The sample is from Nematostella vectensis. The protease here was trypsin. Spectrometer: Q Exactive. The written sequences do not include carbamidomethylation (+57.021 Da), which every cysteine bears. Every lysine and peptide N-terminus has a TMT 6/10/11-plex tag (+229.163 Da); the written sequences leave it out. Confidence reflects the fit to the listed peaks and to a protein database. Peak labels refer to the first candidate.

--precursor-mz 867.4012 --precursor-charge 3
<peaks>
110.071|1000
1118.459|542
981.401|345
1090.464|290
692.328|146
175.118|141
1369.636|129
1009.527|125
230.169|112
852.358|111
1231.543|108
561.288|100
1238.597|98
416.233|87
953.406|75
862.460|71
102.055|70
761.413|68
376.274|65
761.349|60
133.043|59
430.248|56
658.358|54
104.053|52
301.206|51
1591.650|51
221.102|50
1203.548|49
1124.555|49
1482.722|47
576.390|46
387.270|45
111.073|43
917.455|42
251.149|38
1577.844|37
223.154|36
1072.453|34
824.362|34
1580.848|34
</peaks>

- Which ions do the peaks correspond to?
  175.118 y1; 387.270 y3; 761.413 y7; 862.460 y8; 1009.527 y9; 1124.555 y10; 1238.597 y11; 1369.636 y12; 1482.722 y13; 301.206 b1; 430.248 b2; 561.288 b3; 692.328 b4; 852.358 b5; 981.401 b6; 1118.459 b7; 1231.543 b8; 1591.650 b11; 824.362 a5; 953.406 a6; 1090.464 a7; 1203.548 a8; 223.154 int HL-CO; 251.149 int HL; 102.055 Imm-E; 104.053 Imm-M; 110.071 Imm-H; 133.043 Imm-C(cam); 230.169 intact tag; 111.073 Imm-H isotope

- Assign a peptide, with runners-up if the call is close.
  {"AEMMCEHLMNDFTGTSEVLR": "almost certain"}

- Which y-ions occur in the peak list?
  y1, y3, y7, y8, y9, y10, y11, y12 and y13.